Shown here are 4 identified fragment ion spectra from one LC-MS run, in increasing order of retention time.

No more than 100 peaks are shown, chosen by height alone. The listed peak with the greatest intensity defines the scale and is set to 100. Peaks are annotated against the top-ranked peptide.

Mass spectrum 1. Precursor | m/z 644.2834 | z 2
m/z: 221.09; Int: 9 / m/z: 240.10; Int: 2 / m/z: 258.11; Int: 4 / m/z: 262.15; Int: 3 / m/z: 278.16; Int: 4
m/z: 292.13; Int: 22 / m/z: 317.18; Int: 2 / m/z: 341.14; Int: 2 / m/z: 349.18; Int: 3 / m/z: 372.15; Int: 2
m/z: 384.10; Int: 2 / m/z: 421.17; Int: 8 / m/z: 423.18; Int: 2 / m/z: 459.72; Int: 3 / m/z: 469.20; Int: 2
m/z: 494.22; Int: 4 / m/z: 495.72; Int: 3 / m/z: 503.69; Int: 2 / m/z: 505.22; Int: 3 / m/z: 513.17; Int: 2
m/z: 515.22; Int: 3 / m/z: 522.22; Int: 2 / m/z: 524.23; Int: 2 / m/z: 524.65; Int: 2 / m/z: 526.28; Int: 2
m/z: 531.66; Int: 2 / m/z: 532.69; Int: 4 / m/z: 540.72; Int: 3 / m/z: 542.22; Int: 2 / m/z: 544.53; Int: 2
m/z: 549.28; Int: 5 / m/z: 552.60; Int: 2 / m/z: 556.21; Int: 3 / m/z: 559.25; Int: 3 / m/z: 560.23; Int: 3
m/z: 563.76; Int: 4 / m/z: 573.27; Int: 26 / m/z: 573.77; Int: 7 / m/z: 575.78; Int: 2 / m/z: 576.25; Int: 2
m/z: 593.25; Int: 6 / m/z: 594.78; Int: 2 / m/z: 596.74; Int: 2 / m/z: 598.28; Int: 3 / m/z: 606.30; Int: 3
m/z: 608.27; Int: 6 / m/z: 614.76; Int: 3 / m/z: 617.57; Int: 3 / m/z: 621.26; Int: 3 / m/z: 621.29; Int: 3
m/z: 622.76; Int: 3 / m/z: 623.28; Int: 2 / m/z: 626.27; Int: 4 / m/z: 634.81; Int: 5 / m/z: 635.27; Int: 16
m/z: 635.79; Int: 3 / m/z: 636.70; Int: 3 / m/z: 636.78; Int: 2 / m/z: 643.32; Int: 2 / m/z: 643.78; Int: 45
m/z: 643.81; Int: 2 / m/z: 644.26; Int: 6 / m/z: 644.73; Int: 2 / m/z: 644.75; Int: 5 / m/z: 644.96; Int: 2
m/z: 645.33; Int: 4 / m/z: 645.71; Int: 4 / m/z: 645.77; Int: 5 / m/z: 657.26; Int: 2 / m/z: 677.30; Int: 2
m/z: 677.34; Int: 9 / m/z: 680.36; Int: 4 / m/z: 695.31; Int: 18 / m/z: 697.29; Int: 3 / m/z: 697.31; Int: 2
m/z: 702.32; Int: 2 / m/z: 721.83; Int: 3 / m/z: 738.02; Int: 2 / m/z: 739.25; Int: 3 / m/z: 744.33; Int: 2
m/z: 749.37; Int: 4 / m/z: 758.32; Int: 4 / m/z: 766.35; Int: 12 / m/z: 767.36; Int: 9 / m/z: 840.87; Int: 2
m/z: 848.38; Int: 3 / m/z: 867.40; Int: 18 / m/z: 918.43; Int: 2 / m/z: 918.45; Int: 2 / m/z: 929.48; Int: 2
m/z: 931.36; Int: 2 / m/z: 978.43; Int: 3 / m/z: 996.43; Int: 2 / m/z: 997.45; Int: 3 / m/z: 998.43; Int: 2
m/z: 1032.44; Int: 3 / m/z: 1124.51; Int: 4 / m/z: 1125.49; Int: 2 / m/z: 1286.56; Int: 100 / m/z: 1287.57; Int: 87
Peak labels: 262.15 y2; 349.18 y3; 608.27 y5; 695.31 y6; 766.35 y7; 867.40 y8; 996.43 y9; 1124.51 y11; 221.09 b2; 292.13 b3; 421.17 b4; 522.22 b5; 593.25 b6; 677.30 y6-H2O; 978.43 y9-H2O; 494.22 a5; 635.27 prec-H2O^2; 1287.57 prec; 240.10 GAE-H2O internal; 258.11 GAE internal; 767.36 y7 M+1
Candidate: YGAETASC[Carbamidomethyl]VSSR
Confidence: 99%
Competing matches: none found
Monoisotopic mass: 1286.5561 Da; Precursor error: -3.0 ppm; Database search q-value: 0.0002; Observed mass: 1286.552 Da

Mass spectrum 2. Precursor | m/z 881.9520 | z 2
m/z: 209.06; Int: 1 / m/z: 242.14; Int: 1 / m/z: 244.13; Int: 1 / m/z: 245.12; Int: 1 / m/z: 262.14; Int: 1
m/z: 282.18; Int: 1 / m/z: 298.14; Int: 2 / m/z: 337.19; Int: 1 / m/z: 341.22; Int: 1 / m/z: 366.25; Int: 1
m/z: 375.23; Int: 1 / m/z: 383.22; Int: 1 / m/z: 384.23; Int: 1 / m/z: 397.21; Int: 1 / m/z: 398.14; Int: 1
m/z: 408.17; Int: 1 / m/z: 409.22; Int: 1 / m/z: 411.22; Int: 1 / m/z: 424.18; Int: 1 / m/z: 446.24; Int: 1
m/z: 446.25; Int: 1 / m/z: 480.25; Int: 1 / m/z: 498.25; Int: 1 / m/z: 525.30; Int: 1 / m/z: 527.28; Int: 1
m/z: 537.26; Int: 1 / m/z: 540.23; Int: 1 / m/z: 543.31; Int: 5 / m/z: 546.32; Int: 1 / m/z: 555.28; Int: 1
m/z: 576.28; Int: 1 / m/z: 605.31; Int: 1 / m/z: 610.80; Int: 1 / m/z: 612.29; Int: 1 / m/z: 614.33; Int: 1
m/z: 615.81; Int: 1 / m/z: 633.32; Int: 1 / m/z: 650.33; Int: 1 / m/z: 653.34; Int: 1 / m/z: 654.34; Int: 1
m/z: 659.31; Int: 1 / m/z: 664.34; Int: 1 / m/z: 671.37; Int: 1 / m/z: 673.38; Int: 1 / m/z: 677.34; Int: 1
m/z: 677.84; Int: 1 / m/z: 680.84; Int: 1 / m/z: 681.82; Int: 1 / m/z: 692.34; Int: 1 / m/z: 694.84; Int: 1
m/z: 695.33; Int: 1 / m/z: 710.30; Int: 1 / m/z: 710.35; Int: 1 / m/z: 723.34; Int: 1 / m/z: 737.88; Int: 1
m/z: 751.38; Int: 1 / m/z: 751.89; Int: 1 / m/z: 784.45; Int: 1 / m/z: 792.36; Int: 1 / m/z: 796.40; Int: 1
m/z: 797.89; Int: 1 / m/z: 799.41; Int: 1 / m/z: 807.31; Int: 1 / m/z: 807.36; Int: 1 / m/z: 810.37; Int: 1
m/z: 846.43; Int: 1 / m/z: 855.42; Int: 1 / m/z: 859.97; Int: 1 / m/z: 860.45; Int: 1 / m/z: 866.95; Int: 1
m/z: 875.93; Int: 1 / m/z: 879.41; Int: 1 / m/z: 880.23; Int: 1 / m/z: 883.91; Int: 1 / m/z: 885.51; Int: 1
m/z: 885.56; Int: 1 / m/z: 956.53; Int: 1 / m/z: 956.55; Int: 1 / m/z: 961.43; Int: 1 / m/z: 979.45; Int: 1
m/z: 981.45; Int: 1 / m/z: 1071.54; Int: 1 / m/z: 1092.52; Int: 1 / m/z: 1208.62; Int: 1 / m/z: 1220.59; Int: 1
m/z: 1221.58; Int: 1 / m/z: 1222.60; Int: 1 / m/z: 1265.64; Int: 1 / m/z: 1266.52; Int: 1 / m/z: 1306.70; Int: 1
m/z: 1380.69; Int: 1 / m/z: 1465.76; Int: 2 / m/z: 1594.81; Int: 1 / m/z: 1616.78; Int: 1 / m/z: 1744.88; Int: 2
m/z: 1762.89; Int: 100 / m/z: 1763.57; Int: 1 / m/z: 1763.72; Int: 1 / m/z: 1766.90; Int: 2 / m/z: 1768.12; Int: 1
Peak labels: 262.14 y2; 375.23 y3; 446.25 y4; 543.31 y5; 671.37 y6; 784.45 y7; 885.51 y8; 956.53 y9; 1208.62 y11; 1265.64 y12; 633.32 y12^2; 1465.76 y14; 1594.81 y15; 846.43 y16^2; 298.14 b3; 411.22 b4; 498.25 b5; 555.28 b6; 692.34 b7; 807.36 b8; 979.45 b10; 1092.52 b11; 1220.59 b12; 610.80 b12^2; 659.31 b13^2; 694.84 b14^2; 751.38 b15^2; 1616.78 b16; 244.13 y2-H2O; 245.12 y2-NH3; 525.30 y5-H2O; 654.34 y6-NH3; 527.28 y10-H2O^2; 480.25 b5-H2O; 537.26 b6-H2O; 961.43 b10-H2O; 650.33 b13-H2O^2; 664.34 a7; 1762.89 prec; 751.89 b15^2 M+1; 1221.58 b12 M+1
Candidate: APEISGHDATLQPAIDK
Confidence: 90%
Competing matches: none found
Monoisotopic mass: 1761.8897 Da; Precursor error: -0.2 ppm; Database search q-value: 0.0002; Observed mass: 1761.889 Da

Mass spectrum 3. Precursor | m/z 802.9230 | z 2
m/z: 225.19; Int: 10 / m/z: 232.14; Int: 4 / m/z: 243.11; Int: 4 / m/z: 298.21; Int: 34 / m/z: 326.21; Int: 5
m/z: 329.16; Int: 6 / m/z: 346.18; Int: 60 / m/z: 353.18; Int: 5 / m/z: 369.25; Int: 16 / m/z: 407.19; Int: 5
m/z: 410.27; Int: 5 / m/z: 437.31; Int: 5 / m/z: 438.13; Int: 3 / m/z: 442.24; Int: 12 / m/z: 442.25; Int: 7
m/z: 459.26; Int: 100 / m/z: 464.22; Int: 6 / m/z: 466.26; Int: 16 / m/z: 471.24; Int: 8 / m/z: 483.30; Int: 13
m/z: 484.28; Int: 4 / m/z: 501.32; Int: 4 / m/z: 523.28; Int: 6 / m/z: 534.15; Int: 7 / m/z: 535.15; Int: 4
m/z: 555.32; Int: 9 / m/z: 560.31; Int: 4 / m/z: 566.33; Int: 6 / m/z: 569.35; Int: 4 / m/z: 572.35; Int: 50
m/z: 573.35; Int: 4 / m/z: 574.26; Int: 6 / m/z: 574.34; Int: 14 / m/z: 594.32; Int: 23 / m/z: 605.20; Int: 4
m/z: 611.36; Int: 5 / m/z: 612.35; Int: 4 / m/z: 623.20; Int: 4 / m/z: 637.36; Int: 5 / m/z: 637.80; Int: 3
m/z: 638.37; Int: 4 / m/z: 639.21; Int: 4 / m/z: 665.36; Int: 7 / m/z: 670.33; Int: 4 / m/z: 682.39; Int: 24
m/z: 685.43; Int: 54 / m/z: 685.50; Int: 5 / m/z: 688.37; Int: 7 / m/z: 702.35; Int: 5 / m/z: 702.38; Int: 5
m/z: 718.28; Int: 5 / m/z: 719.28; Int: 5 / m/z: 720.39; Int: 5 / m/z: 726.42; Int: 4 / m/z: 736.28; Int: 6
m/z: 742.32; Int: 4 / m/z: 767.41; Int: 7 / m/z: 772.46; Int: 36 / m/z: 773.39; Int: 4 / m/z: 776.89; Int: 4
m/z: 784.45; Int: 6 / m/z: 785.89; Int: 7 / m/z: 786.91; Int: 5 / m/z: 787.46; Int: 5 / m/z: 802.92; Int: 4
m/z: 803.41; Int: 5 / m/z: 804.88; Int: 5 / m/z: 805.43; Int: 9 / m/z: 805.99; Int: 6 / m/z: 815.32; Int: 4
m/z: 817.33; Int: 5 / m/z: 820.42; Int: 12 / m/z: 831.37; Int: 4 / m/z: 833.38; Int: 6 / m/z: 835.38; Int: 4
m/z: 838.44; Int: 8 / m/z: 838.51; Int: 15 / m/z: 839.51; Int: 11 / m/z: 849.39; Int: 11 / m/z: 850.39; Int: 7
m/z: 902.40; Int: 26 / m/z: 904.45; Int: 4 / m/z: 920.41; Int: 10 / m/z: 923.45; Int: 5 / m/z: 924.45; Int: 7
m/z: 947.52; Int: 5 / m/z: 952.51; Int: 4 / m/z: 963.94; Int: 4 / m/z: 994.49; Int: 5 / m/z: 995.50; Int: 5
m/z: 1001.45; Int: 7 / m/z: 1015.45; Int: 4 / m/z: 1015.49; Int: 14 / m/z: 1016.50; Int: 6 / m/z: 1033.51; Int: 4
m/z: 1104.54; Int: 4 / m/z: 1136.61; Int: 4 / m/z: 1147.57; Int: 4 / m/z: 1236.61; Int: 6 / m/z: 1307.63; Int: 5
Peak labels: 232.14 y2; 346.18 y3; 459.26 y4; 572.35 y5; 685.43 y6; 772.46 y7; 923.45 y8; 994.49 y9; 1236.61 y11; 1307.63 y12; 767.41 y14^2; 298.21 b3; 369.25 b4; 483.30 b5; 611.36 b6; 682.39 b7; 833.38 b8; 920.41 b9; 1033.51 b10; 329.16 y3-NH3; 442.24 y4-NH3; 555.32 y5-NH3; 1104.54 y10-H2O; 702.35 y13-NH3^2; 466.26 b5-NH3; 594.32 b6-NH3; 665.36 b7-NH3; 902.40 b9-H2O; 1015.49 b10-H2O; 802.92 prec^2; 573.35 y5 M+1; 995.50 y9 M+1; 1016.50 b10-H2O M+1
Candidate: ALLANQAC[Trioxidation]SLILNGR
Confidence: 90%
Competing matches: none found
Monoisotopic mass: 1603.8352 Da; Precursor error: -2.3 ppm; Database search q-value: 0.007; Observed mass: 1603.831 Da

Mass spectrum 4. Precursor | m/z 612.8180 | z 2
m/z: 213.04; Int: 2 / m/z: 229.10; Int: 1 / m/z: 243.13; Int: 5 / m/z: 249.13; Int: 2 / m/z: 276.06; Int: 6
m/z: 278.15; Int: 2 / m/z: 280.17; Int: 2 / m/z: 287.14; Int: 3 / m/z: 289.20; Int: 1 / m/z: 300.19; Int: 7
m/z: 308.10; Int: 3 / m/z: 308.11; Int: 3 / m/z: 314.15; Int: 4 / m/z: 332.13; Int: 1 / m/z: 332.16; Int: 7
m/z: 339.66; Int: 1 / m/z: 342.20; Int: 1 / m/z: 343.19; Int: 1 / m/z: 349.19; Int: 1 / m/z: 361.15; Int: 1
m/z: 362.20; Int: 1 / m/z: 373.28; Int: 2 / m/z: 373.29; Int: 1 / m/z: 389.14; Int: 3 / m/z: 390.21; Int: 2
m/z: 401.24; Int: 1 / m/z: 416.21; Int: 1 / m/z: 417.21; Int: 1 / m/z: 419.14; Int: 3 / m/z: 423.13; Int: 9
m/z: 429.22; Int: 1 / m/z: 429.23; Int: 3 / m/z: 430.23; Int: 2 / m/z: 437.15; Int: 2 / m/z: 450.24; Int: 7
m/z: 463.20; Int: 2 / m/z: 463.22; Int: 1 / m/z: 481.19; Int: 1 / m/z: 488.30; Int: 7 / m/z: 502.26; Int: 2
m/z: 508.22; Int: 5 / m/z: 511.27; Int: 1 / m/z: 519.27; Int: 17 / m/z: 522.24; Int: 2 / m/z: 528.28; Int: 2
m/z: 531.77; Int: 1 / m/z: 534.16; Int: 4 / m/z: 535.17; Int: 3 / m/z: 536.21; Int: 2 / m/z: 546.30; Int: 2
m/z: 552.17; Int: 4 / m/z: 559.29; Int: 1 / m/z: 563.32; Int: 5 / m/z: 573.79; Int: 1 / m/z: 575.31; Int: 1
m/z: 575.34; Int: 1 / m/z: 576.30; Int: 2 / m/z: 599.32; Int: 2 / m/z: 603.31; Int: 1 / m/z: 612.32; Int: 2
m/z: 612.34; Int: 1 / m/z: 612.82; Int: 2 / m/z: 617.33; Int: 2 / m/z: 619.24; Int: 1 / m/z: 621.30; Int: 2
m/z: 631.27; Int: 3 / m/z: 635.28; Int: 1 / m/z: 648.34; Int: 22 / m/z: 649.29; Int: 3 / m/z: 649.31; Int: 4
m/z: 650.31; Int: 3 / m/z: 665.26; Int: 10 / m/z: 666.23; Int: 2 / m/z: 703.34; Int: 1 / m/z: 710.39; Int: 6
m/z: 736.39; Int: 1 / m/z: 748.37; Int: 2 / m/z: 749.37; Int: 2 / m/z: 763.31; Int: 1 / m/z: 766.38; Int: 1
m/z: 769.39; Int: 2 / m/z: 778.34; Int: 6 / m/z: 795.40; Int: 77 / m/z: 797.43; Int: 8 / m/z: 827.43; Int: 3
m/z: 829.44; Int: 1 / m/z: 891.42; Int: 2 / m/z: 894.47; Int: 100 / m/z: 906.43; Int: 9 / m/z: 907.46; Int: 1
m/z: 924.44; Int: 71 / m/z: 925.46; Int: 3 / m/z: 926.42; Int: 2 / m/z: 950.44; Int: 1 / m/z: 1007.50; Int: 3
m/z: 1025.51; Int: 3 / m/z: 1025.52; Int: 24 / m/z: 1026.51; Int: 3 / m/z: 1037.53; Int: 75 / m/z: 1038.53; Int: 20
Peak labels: 373.28 y3; 488.30 y4; 648.34 y5; 795.40 y6; 924.44 y7; 1037.53 y8; 519.27 y8^2; 300.19 b3; 429.23 b4; 576.30 b5; 906.43 y7-H2O; 603.31 prec-H2O^2; 612.32 prec^2; 243.13 IE internal; 276.06 C[Carbamidomethyl]D internal; 308.10 FC[Carbamidomethyl] internal; 342.20 VIE internal; 419.14 EFC[Carbamidomethyl]-H2O internal; 423.13 FC[Carbamidomethyl]D internal; 437.15 EFC[Carbamidomethyl] internal; 536.21 FC[Carbamidomethyl]DL internal; 552.17 EFC[Carbamidomethyl]D internal; 612.82 prec^2 M+1; 925.46 y7 M+1; 1038.53 y8 M+1
Candidate: SVIEFC[Carbamidomethyl]DLLK with an M+1 precursor
Confidence: 99%
Competing matches: none found
Monoisotopic mass: 1222.6268 Da; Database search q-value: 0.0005; Observed mass: 1223.621 Da (M+1 peak)

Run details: Material from Akkermansia muciniphila ATCC BAA-835 was analysed. The sample: strain: ATCC BAA-835; treatment: monoculture; medium: BHI base medium; material: cell pellet; time: 24 h. Protein cleavage by trypsin. The measurements were made on timsTOF Pro.